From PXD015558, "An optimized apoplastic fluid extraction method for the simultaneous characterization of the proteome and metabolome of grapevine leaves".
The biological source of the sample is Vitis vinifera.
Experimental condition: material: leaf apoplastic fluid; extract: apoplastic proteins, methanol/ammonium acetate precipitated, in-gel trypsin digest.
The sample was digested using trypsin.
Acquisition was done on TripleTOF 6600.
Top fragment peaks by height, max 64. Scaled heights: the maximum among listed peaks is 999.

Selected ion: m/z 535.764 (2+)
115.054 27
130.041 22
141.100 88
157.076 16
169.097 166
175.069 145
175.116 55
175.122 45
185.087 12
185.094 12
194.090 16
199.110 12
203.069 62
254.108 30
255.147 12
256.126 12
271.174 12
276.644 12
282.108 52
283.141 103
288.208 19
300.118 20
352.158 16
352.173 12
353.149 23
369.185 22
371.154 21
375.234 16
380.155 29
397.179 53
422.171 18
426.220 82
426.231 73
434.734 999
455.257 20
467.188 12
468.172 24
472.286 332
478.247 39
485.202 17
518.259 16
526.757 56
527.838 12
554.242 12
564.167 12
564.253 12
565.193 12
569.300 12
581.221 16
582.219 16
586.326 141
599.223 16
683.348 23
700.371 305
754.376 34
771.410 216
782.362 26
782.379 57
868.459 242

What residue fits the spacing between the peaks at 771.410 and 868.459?
Gap of 97.049 observed, consistent with residue mass 97.053 for proline (P).

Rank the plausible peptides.
DSPANNPSLR (prob. 99%)

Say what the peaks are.
internal PA-CO at 141.100; internal PA at 169.097; a(2) at 175.069; y(1) at 175.116; internal SP at 185.094; b(2) at 203.069; internal SPA at 256.126; y(2)-NH3 at 271.174; b(3)-H2O at 282.108; internal PAN at 283.141; b(3) at 300.118; b(4)-H2O at 353.149; b(4) at 371.154; y(3) at 375.234; internal PANN at 397.179; y(8)-NH3^2 at 426.220; y(8)^2 at 434.734; y(4)-NH3 at 455.257; b(5)-H2O at 467.188; b(5)-NH3 at 468.172; y(4) at 472.286; y(9)^2 at 478.247; b(5) at 485.202; p-H2O^2 at 526.757; y(5)-NH3 at 569.300; b(6)-H2O at 581.221; b(6)-NH3 at 582.219; y(5) at 586.326; y(6)-NH3 at 683.348; y(6) at 700.371; y(7)-NH3 at 754.376; y(7) at 771.410; y(8) at 868.459

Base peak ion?
m/z 434.734 is due to y(8)^2, that is, the last 8 residues (PANNPSLR), charge 2+.

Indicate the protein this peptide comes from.
Peroxidase 5 (GSVIVT00037159001, A7QEU4), residues 92 to 101; the same sequence is also encoded elsewhere (other genes: 2).

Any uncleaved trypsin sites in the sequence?
No missed sites.